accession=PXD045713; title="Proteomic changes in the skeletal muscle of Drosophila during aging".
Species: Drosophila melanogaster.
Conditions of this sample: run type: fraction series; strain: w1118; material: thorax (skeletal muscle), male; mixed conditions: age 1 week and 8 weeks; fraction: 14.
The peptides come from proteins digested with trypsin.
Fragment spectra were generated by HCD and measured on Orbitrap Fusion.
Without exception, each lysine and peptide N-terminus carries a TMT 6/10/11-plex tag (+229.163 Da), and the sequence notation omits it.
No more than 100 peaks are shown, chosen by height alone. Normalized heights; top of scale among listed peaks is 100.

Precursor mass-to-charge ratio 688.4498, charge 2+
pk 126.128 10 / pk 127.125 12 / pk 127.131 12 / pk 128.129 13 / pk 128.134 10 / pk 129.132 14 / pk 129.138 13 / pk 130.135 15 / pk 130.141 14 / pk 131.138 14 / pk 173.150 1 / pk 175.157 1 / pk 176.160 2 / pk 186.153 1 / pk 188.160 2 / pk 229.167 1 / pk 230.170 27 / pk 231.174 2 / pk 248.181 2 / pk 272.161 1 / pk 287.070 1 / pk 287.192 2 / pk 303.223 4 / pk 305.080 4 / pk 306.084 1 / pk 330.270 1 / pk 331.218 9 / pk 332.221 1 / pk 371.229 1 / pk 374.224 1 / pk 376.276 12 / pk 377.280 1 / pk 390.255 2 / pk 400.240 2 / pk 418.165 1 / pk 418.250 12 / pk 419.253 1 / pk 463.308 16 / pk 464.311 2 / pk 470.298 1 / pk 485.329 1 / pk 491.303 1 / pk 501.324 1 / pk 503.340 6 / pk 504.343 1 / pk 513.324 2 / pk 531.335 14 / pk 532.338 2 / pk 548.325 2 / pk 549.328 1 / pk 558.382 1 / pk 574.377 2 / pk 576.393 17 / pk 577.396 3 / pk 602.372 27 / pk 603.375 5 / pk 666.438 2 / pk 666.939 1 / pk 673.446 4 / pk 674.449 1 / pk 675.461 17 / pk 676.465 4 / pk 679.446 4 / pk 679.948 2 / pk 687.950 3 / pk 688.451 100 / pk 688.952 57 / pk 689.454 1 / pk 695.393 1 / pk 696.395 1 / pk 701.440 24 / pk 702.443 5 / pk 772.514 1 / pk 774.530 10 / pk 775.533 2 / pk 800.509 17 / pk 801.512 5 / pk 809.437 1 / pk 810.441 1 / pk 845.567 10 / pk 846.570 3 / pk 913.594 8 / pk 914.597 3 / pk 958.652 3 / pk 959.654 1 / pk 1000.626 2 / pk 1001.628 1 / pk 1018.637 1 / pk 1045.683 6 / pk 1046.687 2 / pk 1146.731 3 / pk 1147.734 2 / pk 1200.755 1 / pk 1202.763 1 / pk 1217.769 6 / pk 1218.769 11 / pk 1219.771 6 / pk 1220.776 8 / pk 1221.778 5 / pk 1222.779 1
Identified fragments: 376.28 [y1], 463.31 [y2], 576.39 [y3], 675.46 [y4], 774.53 [y5], 845.57 [y6], 958.65 [y7], 1045.68 [y8], 331.22 [b1], 418.25 [b2], 531.34 [b3], 602.37 [b4], 701.44 [b5], 800.51 [b6], 913.59 [b7], 1000.63 [b8], 558.38 [y3-H2O], 400.24 [b2-H2O], 513.32 [b3-H2O], 303.22 [a1], 390.26 [a2], 503.34 [a3], 574.38 [a4], 673.45 [a5], 772.51 [a6], 679.45 [p-H2O++], 688.45 [p++], 272.16 [int(SLA)], 371.23 [int(SLAV)], 230.17 [cleaved tag], 126.13 [reporter], 127.13 [reporter], 127.13 [reporter], 128.13 [reporter], 128.13 [reporter], 129.13 [reporter], 129.14 [reporter], 130.14 [reporter], 130.14 [reporter], 131.14 [reporter], 231.17 [cleaved tag 13C], 332.22 [b1 13C], 377.28 [y1 13C], 419.25 [b2 13C], 464.31 [y2 13C], 504.34 [a3 13C], 532.34 [b3 13C], 577.40 [y3 13C], 603.38 [b4 13C], 674.45 [a5 13C], 676.47 [y4 13C], 679.95 [p-H2O++ 13C], 688.95 [p++ 13C], 689.45 [p++ 13C2], 702.44 [b5 13C], 775.53 [y5 13C], 801.51 [b6 13C], 846.57 [y6 13C], 914.60 [b7 13C], 959.65 [y7 13C], 1001.63 [b8 13C], 1046.69 [y8 13C]
Proposed peptides: {"TSLAVVLSK": 0.99}
Mods: only the fixed ones | Cleavages seen: 8 of 8 | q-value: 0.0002 | Residues the ladder does not order: none